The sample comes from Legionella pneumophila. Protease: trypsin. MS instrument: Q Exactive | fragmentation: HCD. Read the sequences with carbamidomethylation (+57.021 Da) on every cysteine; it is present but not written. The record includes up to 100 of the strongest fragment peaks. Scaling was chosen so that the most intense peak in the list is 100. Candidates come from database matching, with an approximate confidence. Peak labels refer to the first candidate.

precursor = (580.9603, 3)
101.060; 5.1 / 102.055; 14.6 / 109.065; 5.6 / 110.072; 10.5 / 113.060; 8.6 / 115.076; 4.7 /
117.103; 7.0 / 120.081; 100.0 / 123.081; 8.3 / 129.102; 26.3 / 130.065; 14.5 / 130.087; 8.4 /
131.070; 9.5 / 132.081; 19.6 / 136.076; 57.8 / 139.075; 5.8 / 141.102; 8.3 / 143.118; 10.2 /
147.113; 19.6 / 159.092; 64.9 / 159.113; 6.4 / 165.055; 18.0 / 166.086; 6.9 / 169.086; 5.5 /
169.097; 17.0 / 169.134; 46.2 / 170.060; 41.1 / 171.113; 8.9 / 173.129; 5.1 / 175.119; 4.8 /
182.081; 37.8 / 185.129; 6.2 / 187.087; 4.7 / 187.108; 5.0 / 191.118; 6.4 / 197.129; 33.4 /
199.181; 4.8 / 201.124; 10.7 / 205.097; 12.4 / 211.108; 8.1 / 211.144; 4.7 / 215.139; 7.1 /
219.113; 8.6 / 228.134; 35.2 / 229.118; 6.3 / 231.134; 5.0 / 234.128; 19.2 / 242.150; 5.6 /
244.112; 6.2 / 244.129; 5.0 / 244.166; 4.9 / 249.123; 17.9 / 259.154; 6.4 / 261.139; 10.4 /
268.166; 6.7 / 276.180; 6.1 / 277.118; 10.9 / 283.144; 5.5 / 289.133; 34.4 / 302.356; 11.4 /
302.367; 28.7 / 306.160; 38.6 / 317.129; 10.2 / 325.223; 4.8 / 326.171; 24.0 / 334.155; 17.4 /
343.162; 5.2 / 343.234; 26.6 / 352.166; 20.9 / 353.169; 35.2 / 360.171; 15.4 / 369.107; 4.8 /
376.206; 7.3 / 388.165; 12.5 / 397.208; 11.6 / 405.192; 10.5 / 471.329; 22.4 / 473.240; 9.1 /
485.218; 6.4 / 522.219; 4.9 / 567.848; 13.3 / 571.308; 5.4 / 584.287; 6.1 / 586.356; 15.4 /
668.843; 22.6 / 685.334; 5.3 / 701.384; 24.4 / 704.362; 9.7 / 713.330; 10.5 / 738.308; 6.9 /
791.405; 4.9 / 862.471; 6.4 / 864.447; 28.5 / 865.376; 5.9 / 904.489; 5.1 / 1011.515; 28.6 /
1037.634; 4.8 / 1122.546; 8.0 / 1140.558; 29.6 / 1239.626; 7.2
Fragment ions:
147.113  y1
343.234  y3
471.329  y4
586.356  y5
701.384  y6
864.447  y7
1011.515  y8
1140.558  y9
1239.626  y10
668.843  y11^2+
704.362  y12^2+
334.155  b2
405.192  b3
129.102  y1-H2O
130.087  y1-NH3
325.223  y3-H2O
1122.546  y9-H2O
306.160  a2
268.166  APV internal
326.171  PVE internal
397.208  APVE internal
473.240  PVEF internal
522.219  YDDK internal
102.055  imm(E)
120.081  imm(F)
136.076  imm(Y)
159.092  imm(W)
Putative peptide: WFAPVEFYDDKPVK [firm, 99%]
Modified residues: none | Elemental formula: C86H117N17O22 | Precursor mass error: +1.8 ppm | Bonds covered: 11 of 13 | Measured neutral mass: 1739.859 Da